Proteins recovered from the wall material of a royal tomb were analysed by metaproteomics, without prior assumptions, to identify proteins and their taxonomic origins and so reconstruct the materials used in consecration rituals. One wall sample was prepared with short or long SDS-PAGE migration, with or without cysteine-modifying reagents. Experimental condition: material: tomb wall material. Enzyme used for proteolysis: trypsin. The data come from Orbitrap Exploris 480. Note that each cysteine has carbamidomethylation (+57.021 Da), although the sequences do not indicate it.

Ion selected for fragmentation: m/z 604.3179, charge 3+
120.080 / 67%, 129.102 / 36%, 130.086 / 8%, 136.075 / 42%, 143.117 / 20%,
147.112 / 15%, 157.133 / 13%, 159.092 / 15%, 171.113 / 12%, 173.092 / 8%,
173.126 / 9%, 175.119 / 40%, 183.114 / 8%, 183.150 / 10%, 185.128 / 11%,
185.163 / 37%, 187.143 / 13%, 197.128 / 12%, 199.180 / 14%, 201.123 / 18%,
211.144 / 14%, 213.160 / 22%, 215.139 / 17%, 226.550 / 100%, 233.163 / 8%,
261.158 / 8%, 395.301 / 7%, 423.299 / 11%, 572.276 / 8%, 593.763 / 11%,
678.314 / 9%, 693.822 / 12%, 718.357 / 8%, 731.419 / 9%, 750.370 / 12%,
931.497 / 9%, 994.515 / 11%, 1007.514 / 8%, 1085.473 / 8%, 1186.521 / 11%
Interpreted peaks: 175.119 [y1 +R], 572.276 [y6], 1085.473 [y11], 1186.521 [y12 +T], 593.763 [y12 2+], 693.822 [y14 2+ +SI], 750.370 [y15 2+ +L], 213.160 [b2 +LV], 185.163 [a2], 120.080 [imm(F)]
Hits: {"LVVLSITGFGHDGPEGGR": "fairly high"}
Mods: none
Formula: C80H127N23O25
Precursor mass error: -3.0 ppm
Cleavages seen: 7 of 17
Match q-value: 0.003
Precursor neutral mass: 1809.932 Da